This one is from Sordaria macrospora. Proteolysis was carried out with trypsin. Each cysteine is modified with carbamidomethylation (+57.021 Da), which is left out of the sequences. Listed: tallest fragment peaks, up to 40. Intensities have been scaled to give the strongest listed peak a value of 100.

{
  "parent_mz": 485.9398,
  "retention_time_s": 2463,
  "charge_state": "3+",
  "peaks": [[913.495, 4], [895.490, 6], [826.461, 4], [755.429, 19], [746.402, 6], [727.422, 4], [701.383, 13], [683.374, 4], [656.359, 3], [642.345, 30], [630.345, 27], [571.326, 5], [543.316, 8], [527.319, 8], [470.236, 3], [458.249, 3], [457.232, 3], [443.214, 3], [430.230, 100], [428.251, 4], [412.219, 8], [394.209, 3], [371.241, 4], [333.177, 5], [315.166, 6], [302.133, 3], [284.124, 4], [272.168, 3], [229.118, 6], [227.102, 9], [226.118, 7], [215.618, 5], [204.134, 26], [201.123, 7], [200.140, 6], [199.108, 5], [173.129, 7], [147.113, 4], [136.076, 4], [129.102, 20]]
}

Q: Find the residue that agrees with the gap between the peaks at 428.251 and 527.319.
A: The two peaks differ by 99.068; this matches valine (V), residue mass 99.068.

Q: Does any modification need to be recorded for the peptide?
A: No, none.

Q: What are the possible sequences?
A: AKVEVDLASIPEGK (prob. 0.99)

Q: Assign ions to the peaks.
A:
  129.102 y1-H2O
  147.113 y1
  173.129 internal-SI-CO
  199.108 internal-PE-CO
  200.140 b2
  201.123 internal-SI
  204.134 y2
  215.618 y4++
  227.102 internal-PE
  229.118 internal-VE
  284.124 internal-PEG
  315.166 y3-H2O
  333.177 y3
  412.219 y4-H2O
  428.251 b4
  430.230 y4
  443.214 internal-VEVD
  457.232 internal-EVDL
  527.319 b5
  543.316 y5
  630.345 y6
  642.345 b6
  683.374 y7-H2O
  701.383 y7
  755.429 b7
  826.461 b8
  895.490 b9-H2O
  913.495 b9

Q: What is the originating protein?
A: Cytochrome b-c1 complex subunit Rieske, mitochondrial (SMACR_04732, A0A8S8ZFT7), residues 188 to 201.

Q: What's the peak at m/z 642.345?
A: The ion at m/z 642.345 is b6, corresponding to the first 6 residues (AKVEVD), charge 1+.

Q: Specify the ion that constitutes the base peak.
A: The peak at m/z 430.230 is y4: the last 4 residues (PEGK), charge 1+.

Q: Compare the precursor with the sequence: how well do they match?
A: Theoretical m/z = 485.9400, thus error = -0.3 ppm.